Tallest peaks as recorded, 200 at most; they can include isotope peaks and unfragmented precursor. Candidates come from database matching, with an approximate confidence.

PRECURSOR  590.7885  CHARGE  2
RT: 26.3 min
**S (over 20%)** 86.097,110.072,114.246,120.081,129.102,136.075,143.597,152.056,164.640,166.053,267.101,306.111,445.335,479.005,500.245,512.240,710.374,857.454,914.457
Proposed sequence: REVDPIFGTM[Oxidation]
Match probability: 0.99
PTMs: oxidation on M10; Molecular formula: C51H81N13O17S; Theoretical neutral mass: 1179.5594 Da; Precursor mass error: +2.6 ppm; Explained intensity: 65%; Cleavages seen: 5 of 9; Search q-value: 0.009; Organism: Homo sapiens; Precursor neutral mass: 1179.562 Da
Ion assignments:
ion	m/z
y1	166.053
y2	267.101
b4	500.245
b6	710.374
b7	857.454
b8	914.457
y3-H2O	306.111
Imm-L/I	86.097
Imm-F	120.081

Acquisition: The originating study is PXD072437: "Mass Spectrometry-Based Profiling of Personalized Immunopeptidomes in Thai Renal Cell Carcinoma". Species sampled: Homo sapiens. Immunopeptidomes of renal cell carcinoma tumours from 13 patients were profiled to find tumour-specific HLA class I ligands and neoantigens. Patient exome sequencing gave personalised protein databases. Peptides were identified by database search and de novo sequencing, and each tumour's peptides were fractionated and run as a fraction series. The sample: material: kidney tumour tissue; clinical group: renal cell carcinoma; extract: HLA class I immunopeptides (W6/32 immunoprecipitation); fraction: 5. Undigested sample; no protease applied. Instrument of acquisition: Q Exactive HF.